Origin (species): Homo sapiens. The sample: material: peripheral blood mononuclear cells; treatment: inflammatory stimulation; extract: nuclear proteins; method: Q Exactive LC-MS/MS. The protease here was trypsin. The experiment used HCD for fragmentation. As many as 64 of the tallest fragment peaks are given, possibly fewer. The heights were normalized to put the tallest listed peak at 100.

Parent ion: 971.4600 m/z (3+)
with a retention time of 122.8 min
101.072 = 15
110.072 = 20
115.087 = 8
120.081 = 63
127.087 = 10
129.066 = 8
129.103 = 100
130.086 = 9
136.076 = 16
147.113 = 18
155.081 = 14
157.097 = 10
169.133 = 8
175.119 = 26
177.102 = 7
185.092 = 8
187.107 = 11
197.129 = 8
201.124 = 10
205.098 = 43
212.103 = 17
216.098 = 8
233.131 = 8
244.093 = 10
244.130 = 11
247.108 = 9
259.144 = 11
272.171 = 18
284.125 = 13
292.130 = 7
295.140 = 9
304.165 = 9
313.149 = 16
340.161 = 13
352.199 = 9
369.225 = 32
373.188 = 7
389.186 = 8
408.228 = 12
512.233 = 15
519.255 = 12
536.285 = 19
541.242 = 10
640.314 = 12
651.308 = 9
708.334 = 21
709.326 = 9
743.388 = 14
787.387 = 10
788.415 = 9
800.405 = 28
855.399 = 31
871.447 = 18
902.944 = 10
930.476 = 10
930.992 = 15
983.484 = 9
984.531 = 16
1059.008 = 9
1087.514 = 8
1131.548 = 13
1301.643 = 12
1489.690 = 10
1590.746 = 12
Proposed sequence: FGVSSSSSGPSQTLTSTGNFKFGDQGGFK, 99%
Modified residues: none
Molecular formula: C127H190N34O45
Calculated mass: 2911.3624 Da
Mass error: -1.5 ppm
Protein's organism: Homo sapiens
Precursor neutral mass: 2911.358 Da
Explained peaks:
y1+	147.113
y4+	408.228
y5+	536.285
y6+	651.308
y7+	708.334
y8+	855.399
y9+	983.484
y12+	1301.643
y14+	1489.690
y15+	1590.746
y17++	902.944
y20++	1059.008
y21++	1087.514
b2+	205.098
b3+	304.165
b23++	1131.548
y1-H2O+	129.103
y1-NH3+	130.086
y5-NH3+	519.255
b4-H2O+	373.188
a2+	177.102
internal GVS	244.130
internal PSQ-H2O	295.140
internal PSQ	313.149
immonium Q	101.072
immonium F	120.081